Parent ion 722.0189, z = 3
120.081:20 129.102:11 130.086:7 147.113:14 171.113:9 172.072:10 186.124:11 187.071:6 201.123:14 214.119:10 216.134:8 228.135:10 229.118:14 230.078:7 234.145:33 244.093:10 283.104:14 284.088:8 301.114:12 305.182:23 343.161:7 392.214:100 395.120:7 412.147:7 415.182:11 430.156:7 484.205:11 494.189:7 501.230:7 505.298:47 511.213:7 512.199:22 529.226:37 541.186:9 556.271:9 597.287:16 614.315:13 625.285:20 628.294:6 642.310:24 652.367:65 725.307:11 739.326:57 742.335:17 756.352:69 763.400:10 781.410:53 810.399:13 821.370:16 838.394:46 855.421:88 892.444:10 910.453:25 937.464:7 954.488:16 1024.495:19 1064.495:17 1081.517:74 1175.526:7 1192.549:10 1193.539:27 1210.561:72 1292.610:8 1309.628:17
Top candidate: LGEDNINVVEGNEQ(+0.98)FISASK [0.99]
Mods: deamidation on Q14 | Calculated monoisotopic mass: 2163.0332 Da | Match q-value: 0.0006 | Protein match: Serine protease 1 (PRSS1, P00760) | Protein's organism: Bos taurus | Observed mass: 2163.035 Da | Order not shown by the fragments: L1-G2, E3-D4
Peaks accounted for:
147.113  y1 +K
234.145  y2 +S
305.182  y3 +A
392.214  y4 +S
505.298  y5 +I
652.367  y6 +F
781.410  y7 +Q(+0.98)
910.453  y8 +E
1024.495  y9 +N
1081.517  y10 +G
1210.561  y11 +E
1309.628  y12 +V
171.113  b2 +LG
415.182  b4 +ED
529.226  b5 +N
642.310  b6 +I
756.352  b7 +N
855.421  b8 +V
954.488  b9 +V
129.102  y1-H2O
130.086  y1-NH3
216.134  y2-H2O
763.400  y7-H2O
892.444  y8-H2O
1064.495  y10-NH3
1192.549  y11-H2O
1193.539  y11-NH3
1292.610  y12-NH3
511.213  b5-H2O
512.199  b5-NH3
625.285  b6-NH3
739.326  b7-NH3
838.394  b8-NH3
937.464  b9-NH3
501.230  a5
614.315  a6
172.072  int GN
186.124  int NV-CO
187.071  int GE
201.123  int IS
214.119  int NV
228.135  int NI
229.118  int VE
230.078  int DN
244.093  int NE
283.104  int EGN-H2O
301.114  int EGN
343.161  int DNI
430.156  int EGNE
120.081  immonium F

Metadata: The material is from Homo sapiens. Sample conditions: strain: HEK293T; material: cell lysate pulldown; extract: neutravidin affinity pulldown. Proteolytic enzyme: trypsin. The instrument was Orbitrap Exploris 480. Fragments with a clear isotope pattern were recalculated as singly charged ions.